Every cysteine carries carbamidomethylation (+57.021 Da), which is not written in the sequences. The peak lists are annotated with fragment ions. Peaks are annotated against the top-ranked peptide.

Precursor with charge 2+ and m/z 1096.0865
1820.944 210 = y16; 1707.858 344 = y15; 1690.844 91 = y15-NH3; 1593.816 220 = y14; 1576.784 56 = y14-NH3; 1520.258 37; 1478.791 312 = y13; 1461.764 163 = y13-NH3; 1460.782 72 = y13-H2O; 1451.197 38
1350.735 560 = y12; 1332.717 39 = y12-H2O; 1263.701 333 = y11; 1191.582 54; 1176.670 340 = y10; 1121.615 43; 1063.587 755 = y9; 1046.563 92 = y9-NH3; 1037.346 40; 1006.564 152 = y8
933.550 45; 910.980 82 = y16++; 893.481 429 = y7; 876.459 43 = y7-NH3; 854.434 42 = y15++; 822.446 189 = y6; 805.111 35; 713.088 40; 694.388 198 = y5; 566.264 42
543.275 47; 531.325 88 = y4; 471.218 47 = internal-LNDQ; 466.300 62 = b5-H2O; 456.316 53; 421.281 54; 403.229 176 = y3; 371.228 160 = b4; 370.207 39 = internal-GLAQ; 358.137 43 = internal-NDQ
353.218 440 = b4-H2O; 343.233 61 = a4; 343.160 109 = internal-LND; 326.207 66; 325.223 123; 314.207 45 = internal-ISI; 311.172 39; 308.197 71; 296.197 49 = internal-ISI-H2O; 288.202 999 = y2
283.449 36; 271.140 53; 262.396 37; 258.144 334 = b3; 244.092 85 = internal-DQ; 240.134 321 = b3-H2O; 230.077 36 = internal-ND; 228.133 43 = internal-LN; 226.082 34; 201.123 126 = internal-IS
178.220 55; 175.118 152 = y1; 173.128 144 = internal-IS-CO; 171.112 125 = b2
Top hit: GISILNDQSSLGLAQYKDLR - 0.99
Modified residues: none | Calculated mass: 2190.1644 Da | Share of listed intensity explained: 89% | Protein match: Signal peptide peptidase A, SppA, 67K type (Fjoh_1718, A5FJ70) | Protein positions: 95-114 | Protein's organism: Flavobacterium johnsoniae

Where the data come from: Taxon: Flavobacterium johnsoniae UW101. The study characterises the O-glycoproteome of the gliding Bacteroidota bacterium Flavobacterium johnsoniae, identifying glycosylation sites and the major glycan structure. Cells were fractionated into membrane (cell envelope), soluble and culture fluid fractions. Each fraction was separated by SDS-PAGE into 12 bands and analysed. Experimental condition: strain: UW101; extract: SDS-PAGE gel bands, trypsin digest. Cleaved with trypsin. Instrument | Orbitrap Fusion Lumos.